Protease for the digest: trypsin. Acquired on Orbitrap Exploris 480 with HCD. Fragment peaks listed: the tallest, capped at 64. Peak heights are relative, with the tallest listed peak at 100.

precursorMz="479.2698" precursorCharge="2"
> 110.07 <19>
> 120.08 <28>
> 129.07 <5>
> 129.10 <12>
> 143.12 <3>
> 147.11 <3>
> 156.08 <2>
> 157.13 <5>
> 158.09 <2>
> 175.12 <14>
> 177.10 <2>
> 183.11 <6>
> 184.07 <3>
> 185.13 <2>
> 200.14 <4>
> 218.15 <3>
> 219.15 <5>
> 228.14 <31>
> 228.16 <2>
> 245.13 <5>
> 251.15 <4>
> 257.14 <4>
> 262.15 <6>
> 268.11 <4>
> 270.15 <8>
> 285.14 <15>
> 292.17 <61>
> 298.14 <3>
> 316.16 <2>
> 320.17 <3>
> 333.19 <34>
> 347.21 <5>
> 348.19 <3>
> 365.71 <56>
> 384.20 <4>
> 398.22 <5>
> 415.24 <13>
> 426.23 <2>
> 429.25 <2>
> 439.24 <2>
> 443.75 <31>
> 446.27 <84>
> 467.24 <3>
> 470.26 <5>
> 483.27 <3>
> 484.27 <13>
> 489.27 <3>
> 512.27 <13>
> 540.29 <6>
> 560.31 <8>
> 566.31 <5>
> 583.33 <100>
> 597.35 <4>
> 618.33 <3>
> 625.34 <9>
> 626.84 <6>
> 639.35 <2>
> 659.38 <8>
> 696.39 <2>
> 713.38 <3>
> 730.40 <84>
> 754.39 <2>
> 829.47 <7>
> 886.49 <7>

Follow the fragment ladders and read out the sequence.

Precursor record: m/z 479.2698 | charge 2+ | neutral mass 956.525 Da.

y series, read from the C-terminus, starting from water plus a proton (19.018):
y1 175.12: +156.10 = R
y2 262.15: +87.03 = S
y3 333.19: +71.04 = A
y4 446.27: +113.08 = L/I
y5 583.33: +137.06 = H
y6 730.40: +147.07 = F
y7 829.47: +99.07 = V
y8 886.49: +57.02 = G
What remains between the final y ion and the whole peptide (MH+)? 71.04 = A

The b series goes from the N-terminus, and its starting value is a proton (1.007):
b ion 129.07: +128.06 = a gap that may be Q, or A + G (this step gives no order)
b ion 228.14: +99.07 = V
b ion 512.27: +284.13 = a gap that may be F + H (this step gives no order)
b ion 696.39: +184.12 = a gap that may be A + L/I (this step gives no order)
The whole peptide (MH+ - H2O) lies 243.13 above the last b ion, matching a gap that may be D + K, or R + S (this step gives no order)

It matches AGVFHLASR, which is 956.519 Da by calculation. The masses do not tell L from I, so that choice is not read from the ladders.

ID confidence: 0.99
Peak annotations: {"immonium H": 110.07, "immonium F": 120.08, "b2": 129.07, "LA-CO internal": 157.13, "y1-NH3": 158.09, "y1": 175.12, "LA internal": 185.13, "a3": 200.14, "b3": 228.14, "y2-NH3": 245.13, "HL internal": 251.15, "FH-CO internal": 257.14, "y2": 262.15, "FH internal": 285.14, "y5++": 292.17, "y3-NH3": 316.16, "y3": 333.19, "y6++": 365.71, "VFH internal": 384.20, "FHL internal": 398.22, "y7++": 415.24, "y4-NH3": 429.25, "y8++": 443.75, "y4": 446.27, "precursor-H2O++": 470.26, "a5": 484.27, "b5": 512.27, "y5-NH3": 566.31, "y5": 583.33, "b7": 696.39, "y6-NH3": 713.38, "y6": 730.40, "y7": 829.47, "y8": 886.49}